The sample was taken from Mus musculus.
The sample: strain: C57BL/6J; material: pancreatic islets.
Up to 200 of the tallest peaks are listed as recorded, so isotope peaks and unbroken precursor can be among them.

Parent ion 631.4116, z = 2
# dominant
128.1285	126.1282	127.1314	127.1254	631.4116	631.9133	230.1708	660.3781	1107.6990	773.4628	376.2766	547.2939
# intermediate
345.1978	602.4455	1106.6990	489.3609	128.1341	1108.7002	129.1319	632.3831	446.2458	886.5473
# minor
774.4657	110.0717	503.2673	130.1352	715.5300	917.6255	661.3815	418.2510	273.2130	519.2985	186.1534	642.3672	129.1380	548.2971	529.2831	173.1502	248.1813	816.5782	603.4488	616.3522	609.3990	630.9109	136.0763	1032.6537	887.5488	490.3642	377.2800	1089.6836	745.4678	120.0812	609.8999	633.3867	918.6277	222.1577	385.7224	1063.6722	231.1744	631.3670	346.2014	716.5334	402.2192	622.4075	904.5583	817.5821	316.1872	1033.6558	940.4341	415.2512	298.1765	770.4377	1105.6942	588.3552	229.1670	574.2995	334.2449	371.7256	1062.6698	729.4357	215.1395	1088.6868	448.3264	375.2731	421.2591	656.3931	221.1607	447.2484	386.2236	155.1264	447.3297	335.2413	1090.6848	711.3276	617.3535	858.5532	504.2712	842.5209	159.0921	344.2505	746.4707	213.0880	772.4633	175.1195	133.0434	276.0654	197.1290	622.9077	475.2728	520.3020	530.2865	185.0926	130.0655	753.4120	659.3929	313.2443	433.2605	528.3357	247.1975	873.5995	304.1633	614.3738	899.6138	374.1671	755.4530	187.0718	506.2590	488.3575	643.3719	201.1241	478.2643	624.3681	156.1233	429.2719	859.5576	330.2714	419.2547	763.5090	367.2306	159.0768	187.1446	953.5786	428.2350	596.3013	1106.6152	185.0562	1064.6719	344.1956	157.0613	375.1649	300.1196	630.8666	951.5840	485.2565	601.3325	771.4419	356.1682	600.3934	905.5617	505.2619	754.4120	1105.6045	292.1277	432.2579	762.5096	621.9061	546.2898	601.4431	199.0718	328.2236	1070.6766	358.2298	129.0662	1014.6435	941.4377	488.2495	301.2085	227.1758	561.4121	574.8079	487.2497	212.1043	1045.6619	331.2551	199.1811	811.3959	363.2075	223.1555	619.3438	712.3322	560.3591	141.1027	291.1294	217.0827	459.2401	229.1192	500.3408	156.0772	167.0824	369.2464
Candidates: {"(tmt)-N(deam)TTILLK(tmt)": "99%"}
PTMs: a TMT 6/10/11-plex tag on the N-terminus, deamidation on N1 and a TMT 6/10/11-plex tag on K7 | Molecular formula: C52[13C]8H106N10[15N]2O16 | Monoisotopic mass: 1260.8059 Da | Intensity explained: 77% | Cleavages seen: 6 of 6 | Observed mass: 1260.809 Da | Order taken from the database: none
Fragment matches: 126.13 reporter, 127.13 reporter, 127.13 reporter, 128.13 reporter, 128.13 reporter, 129.13 reporter, 129.14 reporter, 130.14 reporter, 187.14 int. TI-CO, 197.13 int. TI-H2O, 199.18 int. IL-CO, 215.14 int. TI, 227.18 int. IL, 230.17 cleaved tag, 231.17 cleaved tag isotope, 298.18 int. TTI-H2O, 316.19 int. TTI, 328.22 int. TIL, 345.20 b1, 346.20 b1 isotope, 376.28 y1, 377.28 y1 isotope, 418.25 a2, 419.25 a2 isotope, 428.24 b2-H2O, 429.27 int. TTIL, 446.25 b2, 447.25 b2 isotope, 489.36 y2, 490.36 y2 isotope, 519.30 a3, 520.30 a3 isotope, 529.28 b3-H2O, 530.29 b3-H2O isotope, 547.29 b3, 548.30 b3 isotope, 602.45 y3, 603.45 y3 isotope, 622.41 p-H2O 2+, 622.91 p-H2O 2+ isotope, 631.41 p 2+, 631.91 p 2+ isotope, 632.38 a4, 633.39 a4 isotope, 642.37 b4-H2O, 643.37 b4-H2O isotope, 660.38 b4, 661.38 b4 isotope, 715.53 y4, 716.53 y4 isotope, 745.47 a5, 746.47 a5 isotope, 755.45 b5-H2O, 773.46 b5, 774.47 b5 isotope, 816.58 y5, 817.58 y5 isotope, 858.55 a6, 859.56 a6 isotope, 886.55 b6, 887.55 b6 isotope, 899.61 y6-H2O, 917.63 y6, 918.63 y6 isotope